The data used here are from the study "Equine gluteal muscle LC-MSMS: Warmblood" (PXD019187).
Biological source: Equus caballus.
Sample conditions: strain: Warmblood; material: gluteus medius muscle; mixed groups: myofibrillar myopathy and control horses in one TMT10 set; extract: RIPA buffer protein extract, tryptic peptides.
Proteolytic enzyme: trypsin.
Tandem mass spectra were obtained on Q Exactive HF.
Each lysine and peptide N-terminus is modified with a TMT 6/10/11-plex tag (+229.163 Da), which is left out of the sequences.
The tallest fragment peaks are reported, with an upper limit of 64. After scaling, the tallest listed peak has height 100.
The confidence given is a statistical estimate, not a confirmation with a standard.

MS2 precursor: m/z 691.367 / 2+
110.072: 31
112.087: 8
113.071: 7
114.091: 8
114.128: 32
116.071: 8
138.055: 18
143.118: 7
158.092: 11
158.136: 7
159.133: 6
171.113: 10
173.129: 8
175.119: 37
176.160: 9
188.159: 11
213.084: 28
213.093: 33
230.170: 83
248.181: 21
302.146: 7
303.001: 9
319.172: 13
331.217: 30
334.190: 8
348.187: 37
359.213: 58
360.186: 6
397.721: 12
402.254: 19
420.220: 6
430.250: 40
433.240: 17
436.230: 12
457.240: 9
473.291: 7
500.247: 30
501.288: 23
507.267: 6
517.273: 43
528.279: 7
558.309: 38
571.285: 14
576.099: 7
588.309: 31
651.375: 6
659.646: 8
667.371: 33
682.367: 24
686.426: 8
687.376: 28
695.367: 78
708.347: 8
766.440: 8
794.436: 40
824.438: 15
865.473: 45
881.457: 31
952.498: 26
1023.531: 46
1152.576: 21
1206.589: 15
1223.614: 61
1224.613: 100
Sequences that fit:
1. EAAGHVAPTGSR	0.99
Elemental formula: C55[13C]4H97N18[15N]O19
Explained intensity: 64%
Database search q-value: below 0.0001
Organism: Equus caballus
Observed mass: 1380.719 Da
Peaks accounted for:
110.072: 31 <imm H>
112.087: 8 <imm R-17>
113.071: 7 <?>
114.091: 8 <?>
114.128: 32 <?>
116.071: 8 <?>
138.055: 18 <?>
143.118: 7 <internal-VA-28>
158.092: 11 <y1-17>
158.136: 7 <?>
159.133: 6 <?>
171.113: 10 <internal-VA>
173.129: 8 <?>
175.119: 37 <y1>
176.160: 9 <?>
188.159: 11 <?>
213.084: 28 <?>
213.093: 33 <?>
230.170: 83 <cleaved tag>
248.181: 21 <?>
302.146: 7 <y3-17>
303.001: 9 <?>
319.172: 13 <y3>
331.217: 30 <a1>
334.190: 8 <?>
348.187: 37 <?>
359.213: 58 <b1>
360.186: 6 <?>
397.721: 12 <b6^2>
402.254: 19 <a2>
420.220: 6 <y4>
430.250: 40 <b2>
433.240: 17 <b7^2>
436.230: 12 <?>
457.240: 9 <?>
473.291: 7 <a3>
500.247: 30 <y5-17>
501.288: 23 <b3>
507.267: 6 <?>
517.273: 43 <y5>
528.279: 7 <?>
558.309: 38 <b4>
571.285: 14 <y6-17>
576.099: 7 <?>
588.309: 31 <y6>
651.375: 6 <?>
659.646: 8 <?>
667.371: 33 <a5>
682.367: 24 <parent-18^2>
686.426: 8 <?>
687.376: 28 <y7>
695.367: 78 <b5>
708.347: 8 <?>
766.440: 8 <a6>
794.436: 40 <b6>
824.438: 15 <y8>
865.473: 45 <b7>
881.457: 31 <y9>
952.498: 26 <y10>
1023.531: 46 <y11>
1152.576: 21 <?>
1206.589: 15 <?>
1223.614: 61 <?>
1224.613: 100 <?>